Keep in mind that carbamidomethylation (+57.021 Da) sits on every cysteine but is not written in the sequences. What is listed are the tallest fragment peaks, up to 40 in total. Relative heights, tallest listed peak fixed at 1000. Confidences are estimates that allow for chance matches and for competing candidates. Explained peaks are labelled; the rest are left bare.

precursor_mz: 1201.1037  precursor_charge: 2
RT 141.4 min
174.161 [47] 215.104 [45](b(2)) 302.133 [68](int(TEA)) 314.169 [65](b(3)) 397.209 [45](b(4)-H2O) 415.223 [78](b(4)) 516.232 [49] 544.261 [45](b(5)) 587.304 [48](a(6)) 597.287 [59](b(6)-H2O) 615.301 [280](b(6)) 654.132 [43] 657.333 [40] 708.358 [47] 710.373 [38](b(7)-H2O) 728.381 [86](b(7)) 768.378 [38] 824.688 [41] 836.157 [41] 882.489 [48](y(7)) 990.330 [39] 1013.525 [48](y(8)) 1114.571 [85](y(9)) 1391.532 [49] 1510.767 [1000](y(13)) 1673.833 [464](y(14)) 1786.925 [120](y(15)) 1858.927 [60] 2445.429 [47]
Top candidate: DVVTEAIYPEAVTMFSVNLFR
Reliability: 0.99
Mods: none
Monoisotopic mass: 2400.2035 Da
Precursor mass error: -4.4 ppm
Matched intensity: 83%
Backbone bonds with an ion: 10 of 20
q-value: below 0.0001
Order not fixed by the main ion series: D1-V2, P9-V12, F15-R21

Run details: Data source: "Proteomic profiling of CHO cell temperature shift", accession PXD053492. The biological source of the sample is Cricetulus griseus. For digestion, trypsin was used. Acquisition details: instrument Orbitrap Eclipse, fragmentation HCD.